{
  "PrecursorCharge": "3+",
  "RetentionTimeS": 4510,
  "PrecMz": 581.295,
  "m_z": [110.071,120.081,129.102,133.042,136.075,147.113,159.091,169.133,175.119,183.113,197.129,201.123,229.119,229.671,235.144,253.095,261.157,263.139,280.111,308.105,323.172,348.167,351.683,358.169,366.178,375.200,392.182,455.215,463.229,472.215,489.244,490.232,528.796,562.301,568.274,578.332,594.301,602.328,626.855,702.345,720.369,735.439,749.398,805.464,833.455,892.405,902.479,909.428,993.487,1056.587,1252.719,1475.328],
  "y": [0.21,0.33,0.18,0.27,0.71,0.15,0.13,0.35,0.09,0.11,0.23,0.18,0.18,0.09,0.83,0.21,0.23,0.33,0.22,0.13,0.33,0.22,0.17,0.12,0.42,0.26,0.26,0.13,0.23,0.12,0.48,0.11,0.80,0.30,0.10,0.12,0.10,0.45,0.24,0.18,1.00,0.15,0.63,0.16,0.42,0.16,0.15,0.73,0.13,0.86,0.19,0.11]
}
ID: HDLPVTGLC[Carbamidomethyl]FLNNNK [very strong, 99%]
Modified residues: carbamidomethylation on C9
Theoretical neutral mass: 1740.8617 Da
Cleavages seen: 12 of 14
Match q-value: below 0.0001
Protein: WD domain, G-beta repeat-containing protein (TGME49_294250, A0A125YFJ0)
Protein positions: 356-370
Protein's organism: Toxoplasma gondii
Precursor neutral mass: 1740.863 Da
Residues the ladder does not order: H1-D2, T6-G7
Annotated peaks: imm(H) = 110.071; imm(F) = 120.081; y1-H2O = 129.102; imm(C(cam)) = 133.042; y1 = 147.113; PV-CO internal = 169.133; VT-H2O internal = 183.113; PV internal = 197.129; VT internal = 201.123; DL internal = 229.119; b2 = 253.095; y2 = 261.157; C[Carbamidomethyl]F-CO internal = 280.111; C[Carbamidomethyl]F internal = 308.105; b6-H2O(2+) = 323.172; b3-H2O = 348.167; b7-H2O(2+) = 351.683; y3-NH3 = 358.169; b3 = 366.178; y3 = 375.200; y7(2+) = 455.215; b4 = 463.229; y4-NH3 = 472.215; y4 = 489.244; b5 = 562.301; y5 = 602.328; b7 = 720.369; y6 = 749.398; a8 = 805.464; b8 = 833.455; y7-NH3 = 892.405; y7 = 909.428; b9 = 993.487

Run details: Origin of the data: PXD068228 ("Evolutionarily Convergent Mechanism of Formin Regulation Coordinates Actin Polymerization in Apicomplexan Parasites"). In terms of species, the sample is from Toxoplasma gondii ME49. Sample conditions: strain: ME49; extract: in-gel tryptic digest. Digest: trypsin. Mass spectrometer: Orbitrap Eclipse.